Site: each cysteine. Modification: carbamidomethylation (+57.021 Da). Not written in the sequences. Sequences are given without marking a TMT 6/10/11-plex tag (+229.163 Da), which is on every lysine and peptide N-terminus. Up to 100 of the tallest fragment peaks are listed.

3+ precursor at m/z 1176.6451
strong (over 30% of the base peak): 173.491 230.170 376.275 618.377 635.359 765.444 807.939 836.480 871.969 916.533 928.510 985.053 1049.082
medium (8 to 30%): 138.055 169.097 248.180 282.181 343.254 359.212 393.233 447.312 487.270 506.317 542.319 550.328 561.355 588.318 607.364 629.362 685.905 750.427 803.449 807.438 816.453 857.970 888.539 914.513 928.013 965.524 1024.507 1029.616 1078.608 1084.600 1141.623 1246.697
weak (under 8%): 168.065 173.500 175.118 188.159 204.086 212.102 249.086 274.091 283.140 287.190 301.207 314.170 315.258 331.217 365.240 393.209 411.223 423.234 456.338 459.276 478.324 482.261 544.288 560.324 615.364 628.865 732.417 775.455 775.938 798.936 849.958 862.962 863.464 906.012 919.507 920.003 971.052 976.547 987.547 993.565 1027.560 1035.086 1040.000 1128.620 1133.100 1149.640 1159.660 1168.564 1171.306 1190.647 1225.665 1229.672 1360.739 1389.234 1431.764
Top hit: EQTPGKGTLEDQIIQANPALEAFGNAK
Certainty: near certain, 99%
Monoisotopic mass: 3526.9240 Da
Error: -3.0 ppm
Explained intensity: 61%
Order taken from the database: P4-K6, G7-T8
Peak labels:
y1: 376.275
y2: 447.312
y3: 561.355
y4: 618.377
y5: 765.444
y6: 836.480
y7: 965.524
y8: 1078.608
y9: 1149.640
y10: 1246.697
y11: 1360.739
b1: 359.212
b2: 487.270
b3: 588.318
b6^2+: 550.328
b8^2+: 629.362
b9^2+: 685.905
b10^2+: 750.427
b11^2+: 807.939
b12^2+: 871.969
b13^2+: 928.510
b14^2+: 985.053
b15^2+: 1049.082
b16^2+: 1084.600
b17^2+: 1141.623
b19^2+: 1225.665
y10-17: 1229.672
b11-18^2+: 798.936
b12-18^2+: 862.962
b13-18^2+: 919.507
b13-17^2+: 920.003
b14-17^2+: 976.547
b17-17^2+: 1133.100
a1: 331.217
a2: 459.276
a3: 560.324
int(PA): 169.097
int(NP): 212.102
int(PAL): 282.181
int(ANP): 283.140
int(ALE): 314.170
int(PALE): 411.223
int(PALEA): 482.261
cleaved tag: 230.170
b12-18^2+ isotope: 863.464

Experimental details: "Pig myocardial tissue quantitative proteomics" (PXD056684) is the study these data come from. Derived from Sus scrofa domesticus. Recorded for this sample: strain: Large White; material: myocardial tissue. Digest: trypsin. Recorded with HCD fragmentation (instrument: Orbitrap Fusion).